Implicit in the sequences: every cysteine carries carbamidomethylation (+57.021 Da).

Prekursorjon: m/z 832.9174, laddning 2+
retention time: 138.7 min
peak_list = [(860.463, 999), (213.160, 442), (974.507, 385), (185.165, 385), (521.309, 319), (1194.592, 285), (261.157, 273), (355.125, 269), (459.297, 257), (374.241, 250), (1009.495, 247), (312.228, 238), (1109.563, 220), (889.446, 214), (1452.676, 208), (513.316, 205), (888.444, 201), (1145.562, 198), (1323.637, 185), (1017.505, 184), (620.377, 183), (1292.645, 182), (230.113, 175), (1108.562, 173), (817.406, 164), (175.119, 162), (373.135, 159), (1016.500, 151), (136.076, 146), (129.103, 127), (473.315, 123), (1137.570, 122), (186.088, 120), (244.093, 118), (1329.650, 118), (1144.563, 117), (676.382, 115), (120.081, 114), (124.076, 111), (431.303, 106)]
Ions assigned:
| m/z | ion |
|---|---|
| 513.316 | y5 |
| 676.382 | y6 +Y |
| 860.463 | y8 +PS |
| 974.507 | y9 +N |
| 1137.570 | y10 +Y |
| 1194.592 | y11 +G |
| 1323.637 | y12 +E |
| 1452.676 | y13 +E |
| 213.160 | b2 +LV |
| 185.165 | a2 |
| 136.076 | imm(Y) |
Likeliest peptide: LVEEGYNPSYGARPL
Probability: 99%
Modified residues: none | Chemical formula: C75H113N19O24 | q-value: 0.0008 | Observed mass: 1663.820 Da | Peptide ends: one end was not made by the enzyme | Residues whose order the peaks leave open: L1-V2, P8-S9, G11-L15

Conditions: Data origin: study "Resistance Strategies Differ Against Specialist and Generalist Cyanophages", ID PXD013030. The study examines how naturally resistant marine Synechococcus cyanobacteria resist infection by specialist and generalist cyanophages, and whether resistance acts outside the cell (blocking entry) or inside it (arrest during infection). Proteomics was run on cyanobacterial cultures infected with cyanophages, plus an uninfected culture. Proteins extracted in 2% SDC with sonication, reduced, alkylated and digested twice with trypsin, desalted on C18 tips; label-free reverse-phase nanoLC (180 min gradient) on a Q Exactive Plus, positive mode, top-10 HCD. Experimental condition: organism: Synechococcus; treatment: cyanophage infection. enzyme=trypsin. Method used for fragmentation: HCD.